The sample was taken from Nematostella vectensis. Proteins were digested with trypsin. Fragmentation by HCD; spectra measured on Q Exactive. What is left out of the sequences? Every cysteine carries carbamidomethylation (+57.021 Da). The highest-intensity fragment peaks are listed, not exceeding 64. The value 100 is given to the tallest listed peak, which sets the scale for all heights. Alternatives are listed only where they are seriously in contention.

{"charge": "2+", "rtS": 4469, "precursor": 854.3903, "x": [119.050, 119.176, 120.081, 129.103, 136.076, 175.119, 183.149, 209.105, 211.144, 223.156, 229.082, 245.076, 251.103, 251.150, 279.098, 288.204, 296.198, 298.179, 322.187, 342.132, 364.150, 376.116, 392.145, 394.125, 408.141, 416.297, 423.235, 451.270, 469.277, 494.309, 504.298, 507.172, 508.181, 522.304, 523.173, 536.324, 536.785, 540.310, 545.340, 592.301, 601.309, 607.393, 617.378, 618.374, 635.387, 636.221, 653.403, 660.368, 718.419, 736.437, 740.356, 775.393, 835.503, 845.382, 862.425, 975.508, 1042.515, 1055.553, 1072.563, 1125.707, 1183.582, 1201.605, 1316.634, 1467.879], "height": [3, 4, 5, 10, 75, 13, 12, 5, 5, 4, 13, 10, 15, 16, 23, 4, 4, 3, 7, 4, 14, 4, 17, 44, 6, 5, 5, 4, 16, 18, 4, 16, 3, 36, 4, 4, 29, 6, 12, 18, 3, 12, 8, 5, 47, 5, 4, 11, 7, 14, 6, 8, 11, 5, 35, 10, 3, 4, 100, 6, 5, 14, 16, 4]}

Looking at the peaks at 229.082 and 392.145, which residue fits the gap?
They sit 163.063 apart, and that matches tyrosine (Y) (residue mass 163.063).

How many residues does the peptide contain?
Residues: 14.

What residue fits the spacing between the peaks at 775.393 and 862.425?
They sit 87.032 apart, and that matches serine (S) (residue mass 87.032).

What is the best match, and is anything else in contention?
[Acetyl]-ADYDEPISDDEKIR
Confidence: firm, 99%

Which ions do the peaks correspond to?
y9 at 1072.56, imm. Y at 136.08, internal DYD at 394.13, y7 at 862.43, y9++ at 536.79, internal DY at 279.10, y10-H2O++ at 592.30, b3 at 392.15, y11 at 1316.63, b4 at 507.17, internal DY-CO at 251.10, y10 at 1201.61, a3 at 364.15, b2 at 229.08, y1 at 175.12, internal PI-CO at 183.15, y4 at 545.34, y5 at 660.37, y8 at 975.51, internal DE at 245.08, y6 at 775.39, y12++ at 740.36, internal YDE at 408.14, parent-H2O++ at 845.38, internal PI at 211.14, b5 at 636.22, y3 at 416.30, y2 at 288.20, internal DEP at 342.13, internal PIS at 298.18, y10++ at 601.31

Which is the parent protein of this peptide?
F-actin-capping protein subunit alpha (NEMVEDRAFT_v1g242138, A7S181), residues 2 to 15 (not unique: other genes encoding it, 1).

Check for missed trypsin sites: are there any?
Total missed: 1 (after K12).

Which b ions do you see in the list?
b2, b3, b4 and b5.

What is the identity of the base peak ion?
The signal at m/z 1072.563 is annotated y9: the last 9 residues (PISDDEKIR), charge 1+.